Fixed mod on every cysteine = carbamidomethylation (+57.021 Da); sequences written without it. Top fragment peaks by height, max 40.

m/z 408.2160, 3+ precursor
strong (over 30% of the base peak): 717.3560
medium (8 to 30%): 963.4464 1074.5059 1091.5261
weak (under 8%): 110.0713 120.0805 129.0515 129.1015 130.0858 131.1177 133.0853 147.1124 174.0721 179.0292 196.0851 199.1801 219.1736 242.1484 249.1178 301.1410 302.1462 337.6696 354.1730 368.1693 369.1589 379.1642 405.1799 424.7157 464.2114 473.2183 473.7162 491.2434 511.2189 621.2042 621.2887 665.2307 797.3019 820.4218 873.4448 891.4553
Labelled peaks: none
Best match: unknown

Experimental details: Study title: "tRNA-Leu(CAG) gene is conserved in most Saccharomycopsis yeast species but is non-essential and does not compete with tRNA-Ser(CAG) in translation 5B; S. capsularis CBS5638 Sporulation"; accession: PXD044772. The biological material was derived from Saccharomycopsis capsularis. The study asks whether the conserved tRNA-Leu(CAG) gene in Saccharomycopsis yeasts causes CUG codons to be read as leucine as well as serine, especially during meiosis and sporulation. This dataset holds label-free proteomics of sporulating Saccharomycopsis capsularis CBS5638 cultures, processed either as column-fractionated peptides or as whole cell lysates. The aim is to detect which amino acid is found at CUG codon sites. The digesting enzyme was trypsin. Instrument for these spectra: Q Exactive. Peaks come from MaxQuant's processed lists, in which most multiply charged fragments are given as 1+.